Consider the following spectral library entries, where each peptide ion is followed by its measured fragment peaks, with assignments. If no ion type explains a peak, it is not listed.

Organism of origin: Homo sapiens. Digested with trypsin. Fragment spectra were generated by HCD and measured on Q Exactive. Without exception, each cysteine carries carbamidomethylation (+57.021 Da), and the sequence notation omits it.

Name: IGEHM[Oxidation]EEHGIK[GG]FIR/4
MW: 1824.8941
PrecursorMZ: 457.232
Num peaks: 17
110.072 999 imm H
120.081 157 imm F
143.118 139 a2
171.113 115 b2
175.119 375 y1
288.204 173 y2
306.120 194 int. GEH-18
324.131 210 int. GEH
435.272 358 y3
492.792 156 y7^2
509.590 248 y11^3
552.607 184 y12^3
552.940 289 y12^3 isotope
571.611 282 y13^3
677.412 319 y4
790.497 187 y5
847.519 310 y6
Probability correct: 0.99